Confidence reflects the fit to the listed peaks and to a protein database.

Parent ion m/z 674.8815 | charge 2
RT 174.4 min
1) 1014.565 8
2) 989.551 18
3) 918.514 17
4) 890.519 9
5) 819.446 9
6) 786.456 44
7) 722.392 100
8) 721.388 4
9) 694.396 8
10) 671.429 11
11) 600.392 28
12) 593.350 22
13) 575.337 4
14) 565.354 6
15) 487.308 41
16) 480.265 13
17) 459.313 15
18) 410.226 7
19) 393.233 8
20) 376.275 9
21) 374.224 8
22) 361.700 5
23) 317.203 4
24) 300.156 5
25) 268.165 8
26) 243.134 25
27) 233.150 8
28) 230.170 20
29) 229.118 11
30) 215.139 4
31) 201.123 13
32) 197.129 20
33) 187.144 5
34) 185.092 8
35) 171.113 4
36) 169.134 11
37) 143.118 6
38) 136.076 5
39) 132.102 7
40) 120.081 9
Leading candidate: [TMT6plex]-YSLEPVAVEL (very strong, 99%)
Mods: a TMT 6/10/11-plex tag on the N-terminus | Mass error: -0.3 ppm | Bond coverage: 8 of 9 | Protein: Phosphoglycerate kinase 1 (PGK1, P00558) | Residues: 76-85 | Organism: Homo sapiens | Measured neutral mass: 1347.748 Da | Cleavage: one end was not made by the enzyme | Order not fixed by the main ion series: V8-E9
Marked peaks: 132.102 [y1 +L], 393.233 [b1 +[TMT6plex]-Y], 480.265 [b2 +S], 593.350 [b3 +L], 722.392 [b4 +E], 819.446 [b5 +P], 918.514 [b6 +V], 989.551 [b7 +A], 243.134 [y2-H2O], 575.337 [b3-H2O], 565.354 [a3], 694.396 [a4], 890.519 [a6], 143.118 [int(VA-CO)], 169.134 [int(PV-CO)], 171.113 [int(VA)], 197.129 [int(PV)], 201.123 [int(SL)], 229.118 [int(VE)], 268.165 [int(PVA)], 300.156 [int(AVE)], 136.076 [immonium Y], 230.170 [tag ion]

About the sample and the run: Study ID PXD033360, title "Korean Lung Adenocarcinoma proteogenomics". The sample is from Homo sapiens. Sample conditions: material: lung tissue; clinical group: never-smoker lung adenocarcinoma without EGFR or ALK alteration; extract: tryptic peptides, high-pH reversed-phase fraction, global proteome; fraction: 9. Peptides were generated by digestion with trypsin. For these measurements the instrument was Q Exactive and fragmentation was done by HCD.